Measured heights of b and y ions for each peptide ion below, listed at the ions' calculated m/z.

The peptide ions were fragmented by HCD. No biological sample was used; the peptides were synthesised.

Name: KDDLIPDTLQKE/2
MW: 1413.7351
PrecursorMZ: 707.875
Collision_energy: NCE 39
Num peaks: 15
148.060 17 y(1)
244.129 79 b(2)
276.155 100 y(2)
359.156 64 b(3)
404.214 21 y(3)
472.240 64 b(4)
517.298 7 y(4)
585.324 57 b(5)
618.346 19 y(5)
733.373 5 y(6)
797.404 7 b(7)
830.425 52 y(7)
898.452 12 b(8)
943.509 5 y(8)
1011.536 5 b(9)

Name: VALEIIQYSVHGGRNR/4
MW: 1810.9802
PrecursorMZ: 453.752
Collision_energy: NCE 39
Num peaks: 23
171.113 60 b(2)
175.119 43 y(1)
187.107 18 y(5)^3+
232.793 4 y(6)^3+
280.157 9 y(5)^2+
284.197 24 b(3)
289.162 7 y(2)
348.686 34 y(6)^2+
349.181 16 y(9)^3+
398.220 18 y(7)^2+
413.239 34 b(4)
441.736 58 y(8)^2+
523.268 100 y(9)^2+
526.324 9 b(5)
559.306 23 y(5)
587.297 70 y(10)^2+
643.839 59 y(11)^2+
696.365 20 y(6)
700.381 30 y(12)^2+
764.903 21 y(13)^2+
795.433 3 y(7)
882.465 4 y(8)
1045.529 5 y(9)

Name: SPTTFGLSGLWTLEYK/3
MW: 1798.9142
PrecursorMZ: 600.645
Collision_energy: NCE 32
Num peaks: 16
147.113 21 y(1)
185.092 16 b(2)
310.176 60 y(2)
327.179 7 y(5)^2+
420.219 9 y(6)^2+
439.219 22 y(3)
552.303 40 y(4)
591.277 5 b(6)
653.350 99 y(5)
704.361 5 b(7)
839.430 100 y(6)
848.415 24 b(9)
952.514 8 y(7)
961.499 10 b(10)
1009.535 13 y(8)
1266.673 5 y(11)

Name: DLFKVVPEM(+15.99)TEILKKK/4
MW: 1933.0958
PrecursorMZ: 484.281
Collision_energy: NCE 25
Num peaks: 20
147.113 3 y(1)
229.118 15 b(2)
275.208 1 y(2)
315.239 2 y(5)^2+
351.713 3 b(6)^2+
376.187 2 b(3)
400.239 1 b(7)^2+
411.569 56 y(10)^3+
430.284 3 y(7)^2+
444.592 2 y(11)^3+
503.802 11 y(8)^2+
516.387 1 y(4)
520.313 4 y(13)^3+
568.323 9 y(9)^2+
569.336 65 y(14)^3+
603.350 36 b(5)
616.850 100 y(10)^2+
666.384 4 y(11)^2+
702.419 18 b(6)
715.918 10 y(12)^2+

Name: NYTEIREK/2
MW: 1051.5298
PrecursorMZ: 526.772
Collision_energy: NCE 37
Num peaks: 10
147.113 6 y(1)
278.114 11 b(2)
379.161 2 b(3)
388.219 6 y(6)^2+
432.257 8 y(3)
469.751 8 y(7)^2+
545.341 34 y(4)
674.383 31 y(5)
775.431 100 y(6)
938.494 8 y(7)

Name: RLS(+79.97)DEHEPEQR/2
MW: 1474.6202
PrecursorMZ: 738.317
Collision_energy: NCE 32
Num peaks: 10
175.119 23 y(1)
270.192 22 b(2)
303.178 71 y(2)
529.273 100 y(4)
552.218 23 b(4)
658.315 8 y(5)
795.374 28 y(6)
924.417 72 y(7)
947.362 24 b(7)
1039.444 20 y(8)

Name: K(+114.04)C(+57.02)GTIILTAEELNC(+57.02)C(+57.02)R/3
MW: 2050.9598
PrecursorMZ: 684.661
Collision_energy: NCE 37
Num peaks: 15
175.119 58 y(1)
335.150 22 y(2)
495.180 39 y(3)
561.245 17 b(4)
609.223 100 y(4)
674.329 95 b(5)
722.307 87 y(5)
787.413 90 b(6)
851.350 57 y(6)
900.497 28 b(7)
980.392 70 y(7)
1001.545 15 b(8)
1051.430 43 y(8)
1152.477 46 y(9)
1265.561 15 y(10)

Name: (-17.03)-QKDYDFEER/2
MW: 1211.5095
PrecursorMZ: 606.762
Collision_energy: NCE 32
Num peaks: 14
175.119 34 y(1)
240.134 79 b(2)
304.162 60 y(2)
355.161 93 b(3)
433.204 39 y(3)
518.225 26 b(4)
551.246 5 y(8)^2+
580.273 100 y(4)
633.251 24 b(5)
695.299 95 y(5)
780.320 3 b(6)
858.363 52 y(6)
909.362 2 b(7)
973.390 67 y(7)

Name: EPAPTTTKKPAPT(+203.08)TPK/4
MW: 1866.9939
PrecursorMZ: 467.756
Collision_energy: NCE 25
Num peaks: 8
147.113 2 y(1)
244.166 17 y(2)
491.943 11 y(12)^3+
524.294 100 y(13)^3+
547.973 50 y(14)^3+
585.840 11 y(9)^2+
636.364 20 y(10)^2+
746.393 6 y(5)

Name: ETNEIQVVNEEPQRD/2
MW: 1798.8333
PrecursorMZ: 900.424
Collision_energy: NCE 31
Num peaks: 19
231.098 6 b(2)
290.146 9 y(2)
345.140 26 b(3)
418.204 3 y(3)
474.183 61 b(4)
515.257 100 y(4)
587.267 13 b(5)
644.300 33 y(5)
715.326 9 b(6)
773.342 18 y(6)
814.394 9 b(7)
887.385 89 y(7)
913.463 4 b(8)
986.454 95 y(8)
1085.522 67 y(9)
1213.581 93 y(10)
1326.665 28 y(11)
1455.707 7 y(12)
1569.750 5 y(13)

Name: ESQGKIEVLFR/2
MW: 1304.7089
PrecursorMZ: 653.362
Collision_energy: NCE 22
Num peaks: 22
175.119 20 y(1)
217.082 3 b(2)
322.187 18 y(2)
345.140 12 b(3)
402.162 9 b(4)
435.271 19 y(3)
452.784 4 y(7)^2+
481.295 10 y(8)^2+
530.257 15 b(5)
534.340 25 y(4)
545.324 64 y(9)^2+
588.840 100 y(10)^2+
643.341 25 b(6)
663.382 63 y(5)
772.384 13 b(7)
776.466 75 y(6)
871.452 8 b(8)
904.561 13 y(7)
961.583 41 y(8)
984.536 7 b(9)
1089.641 4 y(9)
1131.604 8 b(10)